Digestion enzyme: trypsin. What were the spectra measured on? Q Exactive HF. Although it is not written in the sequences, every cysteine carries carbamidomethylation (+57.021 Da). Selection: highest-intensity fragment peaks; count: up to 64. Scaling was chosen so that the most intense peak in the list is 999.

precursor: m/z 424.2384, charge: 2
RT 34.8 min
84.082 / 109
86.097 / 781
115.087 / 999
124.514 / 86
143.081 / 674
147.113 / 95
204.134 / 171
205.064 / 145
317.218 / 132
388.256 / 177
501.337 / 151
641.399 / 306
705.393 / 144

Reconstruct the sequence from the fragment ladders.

The precursor sits at m/z 424.2384 with charge 2+, so the neutral mass is 846.462 Da.

y series, C-terminal residue first, counted from water plus a proton (19.018):
y1 147.113: +128.095 = K
y2 204.134: +57.021 = G
y3 317.218: +113.084 = L/I
y4 388.256: +71.038 = A
y5 501.337: +113.081 = L/I
y7 705.393: +204.056 = tentatively G + M(+15.99), order unknown
Last y ion to MH+: 142.08 = a gap consistent with A + A

What the steps support is (142.08 Da)(204.056 Da)LALGK; they leave the rest open. Leu and Ile weigh the same, so both are written L.

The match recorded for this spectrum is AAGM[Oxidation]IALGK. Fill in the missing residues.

142.08: AA, 142.074 by calculation
204.056: GM[Oxidation], 204.057 by calculation
The whole peptide comes to 846.463 Da, against 846.462 measured.

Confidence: 0.99
Explained peaks:
ion	m/z
y1	147.113
y2	204.134
y3	317.218
y4	388.256
y5	501.337
y7	705.393
b2	143.081
y7-CH4SO	641.399
a2	115.087
internal-GM[Oxidation]	205.064
imm K-NH3	84.082
imm L/I	86.097